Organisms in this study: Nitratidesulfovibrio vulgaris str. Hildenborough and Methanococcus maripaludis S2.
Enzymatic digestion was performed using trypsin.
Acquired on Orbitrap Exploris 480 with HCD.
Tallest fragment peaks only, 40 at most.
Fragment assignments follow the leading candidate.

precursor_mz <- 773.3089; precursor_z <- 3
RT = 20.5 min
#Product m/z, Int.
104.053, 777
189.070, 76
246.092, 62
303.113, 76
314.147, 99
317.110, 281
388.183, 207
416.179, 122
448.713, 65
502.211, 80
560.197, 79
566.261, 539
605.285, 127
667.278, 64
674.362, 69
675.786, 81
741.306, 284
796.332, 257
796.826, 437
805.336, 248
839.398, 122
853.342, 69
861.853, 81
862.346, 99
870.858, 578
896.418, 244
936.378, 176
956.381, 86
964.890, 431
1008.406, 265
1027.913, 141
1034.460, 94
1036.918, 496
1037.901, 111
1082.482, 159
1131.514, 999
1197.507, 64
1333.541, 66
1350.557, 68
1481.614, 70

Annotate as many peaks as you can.
104.053 -> imm M, 189.070 -> int(GM), 246.092 -> b3, 303.113 -> b4, 448.713 -> y8 2+, 560.197 -> b7-H2O, 605.285 -> y5, 741.306 -> y13 2+, 796.332 -> y14-H2O 2+, 796.826 -> y14-NH3 2+, 805.336 -> y14 2+, 839.398 -> y7, 861.853 -> y15-H2O 2+, 862.346 -> y15-NH3 2+, 870.858 -> y15 2+, 896.418 -> y8, 936.378 -> y16 2+, 956.381 -> y17-NH3 2+, 964.890 -> y17 2+, 1008.406 -> y18 2+, 1027.913 -> b20 2+, 1036.918 -> y19 2+, 1082.482 -> y10, 1197.507 -> y11, 1481.614 -> y13

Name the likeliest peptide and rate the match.
GGMGSGMMQM(ox)HDGEGPHRGQNM (very likely, 90%); GGMGSGMMQMH(ox)DGEGPHRGQNM (long shot, 5%)
Positional isomers that this scan does not fully resolve.
Probable co-eluting peptide: SGGDVPGGMDAGEIER (2+, m/z 773.85): 317.110 -> b4, 416.179 -> b5, 1034.460 -> y10, 1131.514 -> y11